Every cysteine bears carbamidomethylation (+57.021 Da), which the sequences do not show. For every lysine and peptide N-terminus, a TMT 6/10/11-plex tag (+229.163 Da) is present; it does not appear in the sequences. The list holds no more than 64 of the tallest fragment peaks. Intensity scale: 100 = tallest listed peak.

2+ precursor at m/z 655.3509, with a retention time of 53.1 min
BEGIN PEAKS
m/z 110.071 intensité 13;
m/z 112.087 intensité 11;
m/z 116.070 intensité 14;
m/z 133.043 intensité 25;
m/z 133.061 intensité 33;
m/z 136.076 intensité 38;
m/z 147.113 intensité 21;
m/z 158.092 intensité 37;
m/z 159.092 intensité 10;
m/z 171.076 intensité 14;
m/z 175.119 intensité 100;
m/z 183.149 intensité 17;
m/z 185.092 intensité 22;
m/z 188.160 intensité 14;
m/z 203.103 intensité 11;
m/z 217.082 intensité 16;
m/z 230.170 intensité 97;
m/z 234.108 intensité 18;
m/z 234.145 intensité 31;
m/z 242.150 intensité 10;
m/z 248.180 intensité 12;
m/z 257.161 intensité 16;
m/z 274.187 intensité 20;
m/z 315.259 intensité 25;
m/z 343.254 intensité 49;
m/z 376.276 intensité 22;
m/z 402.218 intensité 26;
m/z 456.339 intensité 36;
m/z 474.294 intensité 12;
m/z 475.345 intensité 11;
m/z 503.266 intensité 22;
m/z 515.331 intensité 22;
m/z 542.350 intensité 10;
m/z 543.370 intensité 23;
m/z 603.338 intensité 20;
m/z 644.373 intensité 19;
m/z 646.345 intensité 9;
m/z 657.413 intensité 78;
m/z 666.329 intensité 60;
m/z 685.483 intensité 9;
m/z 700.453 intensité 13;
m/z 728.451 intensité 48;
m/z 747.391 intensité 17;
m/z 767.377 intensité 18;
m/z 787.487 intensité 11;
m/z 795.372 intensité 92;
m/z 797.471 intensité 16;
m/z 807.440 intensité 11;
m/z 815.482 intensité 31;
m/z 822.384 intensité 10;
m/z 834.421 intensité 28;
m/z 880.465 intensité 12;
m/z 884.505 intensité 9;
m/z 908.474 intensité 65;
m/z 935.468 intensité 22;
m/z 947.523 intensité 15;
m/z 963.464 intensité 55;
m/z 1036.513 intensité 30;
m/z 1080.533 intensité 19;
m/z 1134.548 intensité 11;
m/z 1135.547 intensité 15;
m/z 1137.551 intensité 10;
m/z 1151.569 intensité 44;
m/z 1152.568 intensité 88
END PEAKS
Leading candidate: GDTYELQVR
Conf.: very strong
Formula: C54[13C]4H93N14[15N]O19; Monoisotopic mass: 1308.6877 Da; Mass error: -0.3 ppm; Intensity explained: 36%; Bonds covered: 6 of 8; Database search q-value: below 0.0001; Source protein: Dolichyl-diphosphooligosaccharide--protein glycosyltransferase subunit MAGT1 (MAGT1, Q9H0U3); Residues: 151-159; Protein's organism: Homo sapiens; Order taken from the database: G1-D2, L6-Q7
Fragment assignments:
imm(R-NH3) 112.087
imm(Y) 136.076
y1-NH3 158.092
y1 175.119
cleaved tag 230.170
y2-NH3 257.161
y2 274.187
b2 402.218
b3 503.266
y4 515.331
y5 644.373
precursor-H2O++ 646.345
b4 666.329
a5 767.377
b5 795.372
y6 807.440
b7 1036.513

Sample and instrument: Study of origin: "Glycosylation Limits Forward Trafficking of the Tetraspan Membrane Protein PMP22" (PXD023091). The biological material was derived from Homo sapiens. Recorded for this sample: strain: HEK293; material: cell lysate; treatment: anti-myc co-immunoprecipitation (PMP22 bait); extract: anti-myc immunoprecipitate; method: TMT 6-plex, MudPIT LC-MS/MS. Proteolytic enzyme: trypsin. Peptide fragmentation: HCD.